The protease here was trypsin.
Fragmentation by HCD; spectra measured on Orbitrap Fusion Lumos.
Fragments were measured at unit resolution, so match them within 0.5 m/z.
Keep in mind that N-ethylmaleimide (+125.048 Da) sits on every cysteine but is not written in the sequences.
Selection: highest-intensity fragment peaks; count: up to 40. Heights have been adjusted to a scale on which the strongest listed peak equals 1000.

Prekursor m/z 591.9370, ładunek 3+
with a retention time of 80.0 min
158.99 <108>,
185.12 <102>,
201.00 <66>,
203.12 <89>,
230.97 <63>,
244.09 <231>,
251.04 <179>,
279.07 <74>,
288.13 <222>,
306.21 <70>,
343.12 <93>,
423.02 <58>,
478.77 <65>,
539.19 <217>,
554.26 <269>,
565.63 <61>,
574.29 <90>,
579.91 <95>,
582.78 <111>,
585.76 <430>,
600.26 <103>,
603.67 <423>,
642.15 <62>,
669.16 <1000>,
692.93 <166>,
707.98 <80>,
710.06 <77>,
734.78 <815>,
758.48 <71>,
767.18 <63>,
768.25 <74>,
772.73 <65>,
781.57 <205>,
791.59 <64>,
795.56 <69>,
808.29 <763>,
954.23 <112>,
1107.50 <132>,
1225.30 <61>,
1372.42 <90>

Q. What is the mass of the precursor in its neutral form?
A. 1772.789 Da, i.e. (m/z − 1.00728) × 3.

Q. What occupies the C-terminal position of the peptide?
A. Lysine, K.

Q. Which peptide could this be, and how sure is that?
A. GTFMMVFDHYSDVPK - 0.99

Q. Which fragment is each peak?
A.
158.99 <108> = b2,
185.12 <102> = ?,
201.00 <66> = ?,
203.12 <89> = ?,
230.97 <63> = ?,
244.09 <231> = y2,
251.04 <179> = ?,
279.07 <74> = ?,
288.13 <222> = b3-H2O,
306.21 <70> = b3,
343.12 <93> = y3,
423.02 <58> = y7++,
478.77 <65> = ?,
539.19 <217> = y13+++,
554.26 <269> = y9++,
565.63 <61> = ?,
574.29 <90> = ?,
579.91 <95> = ?,
582.78 <111> = ?,
585.76 <430> = prec-H2O+++,
600.26 <103> = ?,
603.67 <423> = y10++,
642.15 <62> = ?,
669.16 <1000> = y11++,
692.93 <166> = ?,
707.98 <80> = ?,
710.06 <77> = ?,
734.78 <815> = y12++,
758.48 <71> = ?,
767.18 <63> = ?,
768.25 <74> = ?,
772.73 <65> = ?,
781.57 <205> = ?,
791.59 <64> = ?,
795.56 <69> = ?,
808.29 <763> = y13++,
954.23 <112> = ?,
1107.50 <132> = y9,
1225.30 <61> = ?,
1372.42 <90> = ?

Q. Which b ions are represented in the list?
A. b2 and b3.

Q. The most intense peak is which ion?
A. It is y11++ at m/z 669.16: the last 11 residues (MVFDHYSDVPK), charge 2+.